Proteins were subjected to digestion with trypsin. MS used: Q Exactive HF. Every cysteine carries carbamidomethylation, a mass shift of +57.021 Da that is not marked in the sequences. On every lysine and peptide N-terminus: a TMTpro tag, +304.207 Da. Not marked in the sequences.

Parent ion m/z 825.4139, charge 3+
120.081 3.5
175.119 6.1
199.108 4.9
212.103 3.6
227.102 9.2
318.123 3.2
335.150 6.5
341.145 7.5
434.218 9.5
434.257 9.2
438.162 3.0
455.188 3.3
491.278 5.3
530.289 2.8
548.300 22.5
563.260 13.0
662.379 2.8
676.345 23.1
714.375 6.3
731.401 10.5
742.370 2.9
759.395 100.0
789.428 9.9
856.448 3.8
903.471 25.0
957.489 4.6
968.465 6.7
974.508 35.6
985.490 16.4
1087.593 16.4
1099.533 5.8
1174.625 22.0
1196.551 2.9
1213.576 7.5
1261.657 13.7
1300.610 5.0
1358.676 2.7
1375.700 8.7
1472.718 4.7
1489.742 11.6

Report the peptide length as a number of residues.
It contains 20 residues.

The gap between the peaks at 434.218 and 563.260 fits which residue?
The gap amounts to 129.042; the matching residue is glutamate (E) at residue mass 129.043.

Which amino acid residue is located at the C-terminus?
Residue: arginine (R).

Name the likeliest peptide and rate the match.
EGGPNPENNSSLANILEVCR, near certain

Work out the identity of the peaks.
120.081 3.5 none
175.119 6.1 y1
199.108 4.9 internal PE-CO
212.103 3.6 internal PN
227.102 9.2 internal PE
318.123 3.2 y2-NH3
335.150 6.5 y2
341.145 7.5 internal NPE
434.218 9.5 y3
434.257 9.2 b1
438.162 3.0 none
455.188 3.3 internal NPEN
491.278 5.3 b2
530.289 2.8 b3-H2O
548.300 22.5 b3
563.260 13.0 y4
662.379 2.8 none
676.345 23.1 y5
714.375 6.3 none
731.401 10.5 a5
742.370 2.9 b5-NH3
759.395 100.0 b5
789.428 9.9 y6
856.448 3.8 b6
903.471 25.0 y7
957.489 4.6 y8-NH3
968.465 6.7 b7-NH3
974.508 35.6 y8
985.490 16.4 b7
1087.593 16.4 y9
1099.533 5.8 b8
1174.625 22.0 y10
1196.551 2.9 b9-NH3
1213.576 7.5 b9
1261.657 13.7 y11
1300.610 5.0 b10
1358.676 2.7 y12-NH3
1375.700 8.7 y12
1472.718 4.7 y13-NH3
1489.742 11.6 y13

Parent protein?
Translational activator of cytochrome c oxidase 1 (Taco1, B2RYT9), residues 91 to 110.

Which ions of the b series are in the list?
b1, b2, b3, b5, b6, b7, b8, b9 and b10.